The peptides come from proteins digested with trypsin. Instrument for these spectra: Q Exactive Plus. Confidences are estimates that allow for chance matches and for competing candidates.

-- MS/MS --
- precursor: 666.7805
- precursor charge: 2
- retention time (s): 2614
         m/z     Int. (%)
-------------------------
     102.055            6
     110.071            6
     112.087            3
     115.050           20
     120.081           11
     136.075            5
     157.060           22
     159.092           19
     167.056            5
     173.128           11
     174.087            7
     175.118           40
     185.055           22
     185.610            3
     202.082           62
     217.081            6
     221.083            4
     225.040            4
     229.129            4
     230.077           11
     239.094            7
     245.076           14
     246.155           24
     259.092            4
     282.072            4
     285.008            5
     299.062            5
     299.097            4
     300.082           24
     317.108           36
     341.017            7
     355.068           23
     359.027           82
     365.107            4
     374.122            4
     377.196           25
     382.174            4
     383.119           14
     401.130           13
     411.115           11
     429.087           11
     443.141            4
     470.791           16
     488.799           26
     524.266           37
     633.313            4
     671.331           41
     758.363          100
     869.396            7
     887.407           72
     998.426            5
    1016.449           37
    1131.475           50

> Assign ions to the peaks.
y1 175.118 | y2 246.155 | y3 377.196 | y4 524.266 | y5 671.331 | y6 758.363 | y7 887.407 | y8 1016.449 | y9 1131.475 | b2 202.082 | b3 317.108 | y2-NH3 229.129 | y7-H2O 869.396 | b2-NH3 185.055 | b3-H2O 299.097 | b3-NH3 300.082 | a2 174.087 | internal ES 217.081 | internal ND 230.077 | internal DE 245.076 | internal EE 259.092 | internal DEE 374.122 | internal SFF 382.174 | E immonium 102.055 | R-NH3 immonium 112.087 | F immonium 120.081

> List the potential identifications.
SNDEESFFMAR
Match confidence: confident, 99%

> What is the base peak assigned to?
m/z 758.363 corresponds to y6, i.e. the last 6 residues (SFFMAR), charge 1+.

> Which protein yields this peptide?
Cystathionine beta-synthase (cbs.L, Q7ZXW6), residues 322 to 332 (shared; other genes: 3).